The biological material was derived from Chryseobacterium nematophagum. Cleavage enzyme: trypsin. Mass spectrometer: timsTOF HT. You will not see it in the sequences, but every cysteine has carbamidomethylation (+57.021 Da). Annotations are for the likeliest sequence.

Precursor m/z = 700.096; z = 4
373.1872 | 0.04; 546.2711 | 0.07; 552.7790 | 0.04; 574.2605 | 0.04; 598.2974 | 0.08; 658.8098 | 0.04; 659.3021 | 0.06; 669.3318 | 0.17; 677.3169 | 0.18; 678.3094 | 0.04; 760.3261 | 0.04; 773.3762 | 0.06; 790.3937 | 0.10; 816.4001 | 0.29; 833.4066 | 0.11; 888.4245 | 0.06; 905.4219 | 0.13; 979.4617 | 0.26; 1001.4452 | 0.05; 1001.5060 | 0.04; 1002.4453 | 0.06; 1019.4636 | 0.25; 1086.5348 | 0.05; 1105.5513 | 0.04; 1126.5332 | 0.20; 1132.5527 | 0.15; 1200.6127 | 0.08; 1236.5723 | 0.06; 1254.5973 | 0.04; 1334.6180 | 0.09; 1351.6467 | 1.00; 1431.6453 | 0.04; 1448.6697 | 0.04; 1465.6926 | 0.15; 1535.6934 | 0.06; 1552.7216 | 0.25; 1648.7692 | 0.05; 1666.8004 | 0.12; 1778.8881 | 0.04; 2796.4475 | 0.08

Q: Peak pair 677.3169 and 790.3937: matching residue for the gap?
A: The peaks are 113.0768 apart, matching leucine or isoleucine (L/I) with residue mass 113.0841.

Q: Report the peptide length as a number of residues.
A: 24 residues long.

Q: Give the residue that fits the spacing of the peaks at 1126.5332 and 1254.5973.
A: Peak-to-peak difference 128.0641; matches glutamine (Q), residue mass 128.0586.

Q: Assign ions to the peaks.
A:
y(11)	1351.6467
y(7)	816.4001
y(8)	979.4617
y(13)	1552.7216
b(9)	1019.4636
y(9)	1126.5332
b(6)	677.3169
y(6)	669.3318
y(12)	1465.6926
b(10)	1132.5527
b(8)	905.4219
y(14)^2	833.4066
b(7)	790.3937
y(11)-NH3	1334.6180
y(5)	598.2974
b(5)	546.2711
b(6)-H2O	659.3021
y(13)-NH3	1535.6934
y(10)-H2O	1236.5723
b(9)-NH3	1002.4453
b(7)-NH3	773.3762
y(14)-NH3	1648.7692
internal-PQF	373.1872
y(15)	1778.8881
y(12)-NH3	1448.6697
y(10)	1254.5973

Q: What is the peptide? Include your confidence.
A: MKQSAMLDNLLSNPQFYFANEHAK - 99%